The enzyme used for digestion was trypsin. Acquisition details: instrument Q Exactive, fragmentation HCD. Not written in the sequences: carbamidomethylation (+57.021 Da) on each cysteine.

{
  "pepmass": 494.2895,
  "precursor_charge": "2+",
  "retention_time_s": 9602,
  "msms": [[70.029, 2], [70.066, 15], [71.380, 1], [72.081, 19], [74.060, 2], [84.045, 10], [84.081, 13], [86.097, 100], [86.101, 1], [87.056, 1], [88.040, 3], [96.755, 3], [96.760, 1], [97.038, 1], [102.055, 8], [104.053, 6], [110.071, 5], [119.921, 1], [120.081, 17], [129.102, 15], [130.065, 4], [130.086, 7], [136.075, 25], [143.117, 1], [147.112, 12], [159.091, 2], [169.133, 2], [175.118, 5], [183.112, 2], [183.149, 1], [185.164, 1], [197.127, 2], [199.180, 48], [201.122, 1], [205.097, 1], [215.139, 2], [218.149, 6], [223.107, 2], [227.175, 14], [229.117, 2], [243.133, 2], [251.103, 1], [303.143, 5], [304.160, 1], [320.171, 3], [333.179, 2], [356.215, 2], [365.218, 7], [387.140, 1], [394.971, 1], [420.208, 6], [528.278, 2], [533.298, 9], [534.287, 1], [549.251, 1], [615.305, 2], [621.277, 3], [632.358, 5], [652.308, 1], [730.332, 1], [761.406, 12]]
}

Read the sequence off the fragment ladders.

Precursor at m/z 494.2895 and 2+, hence neutral mass 986.564 Da.

y fragments, read from the C-terminus, starting with one water and one proton (19.018):
y1 147.112: +128.094 = K
y? 333.179: +186.067 = a gap (could be W, or A + D, or E + G, in either order)
y? 420.208: +87.029 = S
y? 533.298: +113.090 = L/I
y? 632.358: +99.060 = V
y? 761.406: +129.048 = E
The whole peptide (MH+) lies 226.17 above the last y ion, matching perhaps L/I + L/I

b ladder, starting at 1.007 for a proton, read from the N-terminus:
b2 227.175: +226.168 = perhaps L/I + L/I
b3 356.215: +129.040 = E

Reading, N- to C-terminus: <gap 226.168>EVLS<gap 186.067>K (unresolved stretches are given as masses). L = Leu or Ile.

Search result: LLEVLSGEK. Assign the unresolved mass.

The gap of 226.168 is LL, calculated 226.168.
The gap of 186.067 is GE, calculated 186.064.
Total: 986.565 Da calculated, 986.564 Da from the precursor.

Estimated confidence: 99%
What each peak is:
ion	m/z
y1	147.112
y3	333.179
y4	420.208
y5	533.298
y6	632.358
y7	761.406
b2	227.175
b3	356.215
y1-H2O	129.102
y1-NH3	130.086
a2	199.180
internal LS-H2O	183.112
internal LS	201.122
internal LE-CO	215.139
internal EV	229.117
internal LE	243.133
V immonium	72.081
E-H2O immonium	84.045
K-NH3 immonium	84.081
L/I immonium	86.097
E immonium	102.055